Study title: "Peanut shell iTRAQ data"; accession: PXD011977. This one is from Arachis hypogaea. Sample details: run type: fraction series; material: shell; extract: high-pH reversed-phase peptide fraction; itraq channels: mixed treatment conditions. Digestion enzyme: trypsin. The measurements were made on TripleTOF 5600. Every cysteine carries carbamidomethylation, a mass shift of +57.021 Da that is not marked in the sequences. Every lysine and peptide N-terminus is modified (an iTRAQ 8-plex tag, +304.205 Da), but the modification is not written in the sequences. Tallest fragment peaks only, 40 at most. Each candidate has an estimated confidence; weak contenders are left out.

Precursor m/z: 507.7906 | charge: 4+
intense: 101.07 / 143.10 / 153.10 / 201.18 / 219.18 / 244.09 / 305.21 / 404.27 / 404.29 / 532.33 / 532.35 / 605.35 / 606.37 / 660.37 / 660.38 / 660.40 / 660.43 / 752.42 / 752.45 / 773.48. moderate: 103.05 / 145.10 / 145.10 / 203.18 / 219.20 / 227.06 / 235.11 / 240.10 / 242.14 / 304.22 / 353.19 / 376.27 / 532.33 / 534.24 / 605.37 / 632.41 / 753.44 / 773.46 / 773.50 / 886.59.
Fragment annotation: 404.29 b1+, 532.33 b2+, 605.35 y3+, 632.41 a3+, 660.40 b3+, 752.42 y4+, 773.48 b4+
Best match: VQQLLQDFFN[Ammonia-loss]GK (60%)
Neutral mass: 2027.133 Da